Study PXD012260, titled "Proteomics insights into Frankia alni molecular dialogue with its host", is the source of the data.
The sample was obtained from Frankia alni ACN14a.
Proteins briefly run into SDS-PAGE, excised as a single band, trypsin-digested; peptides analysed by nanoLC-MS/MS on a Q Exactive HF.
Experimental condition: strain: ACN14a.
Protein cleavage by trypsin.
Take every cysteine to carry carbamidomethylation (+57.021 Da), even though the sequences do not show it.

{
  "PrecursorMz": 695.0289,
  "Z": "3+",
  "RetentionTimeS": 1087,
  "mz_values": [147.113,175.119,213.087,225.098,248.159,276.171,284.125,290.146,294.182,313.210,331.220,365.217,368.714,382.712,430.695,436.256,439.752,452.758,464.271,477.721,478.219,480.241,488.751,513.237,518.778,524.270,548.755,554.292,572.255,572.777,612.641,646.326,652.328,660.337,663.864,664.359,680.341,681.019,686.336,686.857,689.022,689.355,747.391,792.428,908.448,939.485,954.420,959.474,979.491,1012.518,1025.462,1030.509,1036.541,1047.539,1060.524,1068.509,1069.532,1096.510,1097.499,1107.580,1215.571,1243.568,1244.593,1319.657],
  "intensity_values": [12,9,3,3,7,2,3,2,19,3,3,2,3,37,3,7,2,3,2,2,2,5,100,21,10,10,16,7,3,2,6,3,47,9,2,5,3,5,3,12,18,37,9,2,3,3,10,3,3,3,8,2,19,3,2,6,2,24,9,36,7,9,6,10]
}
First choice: RRPAPGEPDAPFGTRTETK (good, 90%)
Mods: none; Molecular formula: C89H143N29O29; Calculated mass: 2082.0606 Da; Mass error: +2.0 ppm; Species: Frankia alni; Observed mass: 2082.065 Da; Residues whose order the peaks leave open: P3-E7, P8-D9, G13-E17
Fragment annotation: 147.113 = y(1); 248.159 = y(2); 792.428 = y(7); 939.485 = y(8); 1036.541 = y(9); 518.778 = y(9) 2+; 1107.580 = y(10); 554.292 = y(10) 2+; 1319.657 = y(12); 660.337 = y(12) 2+; 313.210 = b(2); 382.712 = b(7) 2+; 488.751 = b(9) 2+; 1047.539 = b(10); 524.270 = b(10) 2+; 646.326 = b(12) 2+; 464.271 = b(4)-NH3; 747.391 = b(7)-NH3; 959.474 = b(9)-NH3; 480.241 = b(9)-NH3 2+; 1030.509 = b(10)-NH3; 689.022 = p-H2O 3+; 689.355 = p-NH3 3+; 213.087 = internal PD; 284.125 = internal PGE
Probable co-eluting peptide: SHSREEVEAAFK/2 at m/z 695.34, with 225.098 = b(2); 294.182 = y(2); 365.217 = y(3); 436.256 = y(4); 1025.462 = b(9); 1243.568 = b(11)